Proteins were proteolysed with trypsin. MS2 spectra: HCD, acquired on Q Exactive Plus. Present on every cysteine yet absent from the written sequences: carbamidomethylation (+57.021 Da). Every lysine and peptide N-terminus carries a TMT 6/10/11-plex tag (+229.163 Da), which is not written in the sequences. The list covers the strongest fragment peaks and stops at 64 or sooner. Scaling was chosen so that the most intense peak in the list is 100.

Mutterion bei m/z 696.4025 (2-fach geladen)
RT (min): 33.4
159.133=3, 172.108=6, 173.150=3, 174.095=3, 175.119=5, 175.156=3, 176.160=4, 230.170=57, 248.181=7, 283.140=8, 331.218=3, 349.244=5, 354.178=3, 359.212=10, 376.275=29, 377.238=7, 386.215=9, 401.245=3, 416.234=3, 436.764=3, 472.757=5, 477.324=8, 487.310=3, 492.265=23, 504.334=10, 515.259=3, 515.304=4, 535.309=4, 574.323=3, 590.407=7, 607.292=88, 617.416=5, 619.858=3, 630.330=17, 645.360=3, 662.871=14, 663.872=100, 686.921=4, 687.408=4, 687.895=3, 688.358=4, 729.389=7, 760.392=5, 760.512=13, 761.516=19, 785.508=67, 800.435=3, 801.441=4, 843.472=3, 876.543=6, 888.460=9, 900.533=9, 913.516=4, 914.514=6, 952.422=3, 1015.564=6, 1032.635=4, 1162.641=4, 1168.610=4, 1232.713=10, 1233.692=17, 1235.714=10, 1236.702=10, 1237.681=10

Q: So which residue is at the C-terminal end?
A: K, lysine.

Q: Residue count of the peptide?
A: Length: 8 residues.

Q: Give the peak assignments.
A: 376.28 y1 +K; 504.33 y2 +Q; 617.42 y3 +L; 785.51 y5 +PA; 900.53 y6 +D; 1015.56 y7 +D; 377.24 b1 +F; 492.27 b2 +D; 607.29 b3 +D; 888.46 b6 +PAL; 487.31 y2-NH3; 349.24 a1; 230.17 whole tag

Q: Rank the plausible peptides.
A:
- FDDPALQK, firm
Probable second peptide in the scan: EGVDGIITK (2+), giving 416.23 b2; 477.32 y2; 515.30 b3; 590.41 y3; 630.33 b4; 760.51 y5; 800.44 b6; 913.52 b7